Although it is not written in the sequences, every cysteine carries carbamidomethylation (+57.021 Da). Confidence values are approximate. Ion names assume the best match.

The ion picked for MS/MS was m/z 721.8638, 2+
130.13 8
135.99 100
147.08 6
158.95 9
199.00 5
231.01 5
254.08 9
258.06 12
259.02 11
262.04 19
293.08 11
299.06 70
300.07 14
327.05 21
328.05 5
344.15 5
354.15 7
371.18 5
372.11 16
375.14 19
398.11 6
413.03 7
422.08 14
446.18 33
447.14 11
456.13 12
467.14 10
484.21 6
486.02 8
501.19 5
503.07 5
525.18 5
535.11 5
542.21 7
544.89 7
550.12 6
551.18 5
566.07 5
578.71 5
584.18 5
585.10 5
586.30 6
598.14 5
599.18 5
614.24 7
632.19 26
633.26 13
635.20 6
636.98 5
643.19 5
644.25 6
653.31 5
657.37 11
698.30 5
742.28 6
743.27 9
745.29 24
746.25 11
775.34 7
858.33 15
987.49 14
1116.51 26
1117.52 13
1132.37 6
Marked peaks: 147.08: y1 +K, 262.04: y2 +D, 375.14: y3 +L, 446.18: y4 +A, 632.19: y5 +W, 745.29: y6 +L, 858.33: y7 +I, 987.49: y8 +E, 1116.51: y9 +E, 327.05: b2 +YY, 456.13: b3 +E, 585.10: b4 +E, 698.30: b5 +I, 614.24: y5-H2O, 299.06: a2, 158.95: imm. W, 447.14: y4 13C, 633.26: y5 13C, 746.25: y6 13C, 1117.52: y9 13C
Candidate: YYEEILWALDK
Conf.: high
Competing matches: n/a
Theoretical neutral mass: 1441.7129 Da | Mass error: +0.1 ppm | Share of listed intensity explained: 47% | Cleavages seen: 9 of 10 | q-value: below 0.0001 | Protein match: Peptidase S8 and S53, subtilisin, kexin, sedolisin (Tery_4393, Q10WJ3) | Protein positions: 522-532 | Neutral mass: 1441.713 Da | Order not shown by the fragments: none

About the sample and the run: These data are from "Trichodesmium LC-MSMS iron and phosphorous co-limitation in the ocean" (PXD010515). The analysed material came from Trichodesmium erythraeum IMS101. Conditions of this sample: strain: IMS101. Digested with trypsin. Measured on Orbitrap Fusion. Fragment masses are of low resolution, good to about 0.5 m/z.